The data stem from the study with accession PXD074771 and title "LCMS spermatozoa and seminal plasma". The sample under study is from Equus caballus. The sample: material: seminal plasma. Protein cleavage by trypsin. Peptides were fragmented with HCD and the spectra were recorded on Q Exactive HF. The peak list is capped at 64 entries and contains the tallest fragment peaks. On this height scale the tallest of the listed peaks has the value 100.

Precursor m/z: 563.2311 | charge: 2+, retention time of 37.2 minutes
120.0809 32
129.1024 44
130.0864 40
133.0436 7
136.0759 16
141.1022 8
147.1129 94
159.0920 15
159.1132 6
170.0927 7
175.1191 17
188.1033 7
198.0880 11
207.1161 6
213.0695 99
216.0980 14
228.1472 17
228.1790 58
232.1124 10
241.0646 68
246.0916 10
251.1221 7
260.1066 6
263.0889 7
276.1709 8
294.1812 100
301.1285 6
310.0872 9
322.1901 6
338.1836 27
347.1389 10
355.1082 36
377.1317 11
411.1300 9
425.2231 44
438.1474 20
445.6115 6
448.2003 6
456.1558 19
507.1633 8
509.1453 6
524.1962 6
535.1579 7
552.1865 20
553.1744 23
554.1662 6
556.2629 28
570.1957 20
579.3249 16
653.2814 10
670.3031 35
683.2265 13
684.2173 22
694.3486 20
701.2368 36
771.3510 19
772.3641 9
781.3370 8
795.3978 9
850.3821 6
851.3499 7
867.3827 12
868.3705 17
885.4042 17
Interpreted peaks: {"147.1129": "y1+ +K", "294.1812": "y2+ +F", "425.2231": "y3+ +M", "556.2629": "y4+ +M", "670.3031": "y5+ +N", "771.3510": "y6+ +T", "885.4042": "y7+ +N", "241.0646": "b2+ +C[Pyro-carbamidomethyl]P", "355.1082": "b3+ +N", "456.1558": "b4+ +T", "570.1957": "b5+ +N", "701.2368": "b6+ +M", "129.1024": "y1-H2O+", "130.0864": "y1-NH3+", "276.1709": "y2-H2O+", "653.2814": "y5-NH3+", "867.3827": "y7-H2O+", "868.3705": "y7-NH3+", "438.1474": "b4-H2O+", "552.1865": "b5-H2O+", "553.1744": "b5-NH3+", "683.2265": "b6-H2O+", "684.2173": "b6-NH3+", "213.0695": "a2+", "188.1033": "NT-CO internal", "198.0880": "NT-H2O internal", "216.0980": "NT internal", "246.0916": "NM internal", "263.0889": "MM internal", "347.1389": "TNM internal", "377.1317": "NMM internal", "524.1962": "NMMF internal", "120.0809": "immonium F"}
Top candidate: C[Pyro-carbamidomethyl]PNTNMMFK (medium, 75%)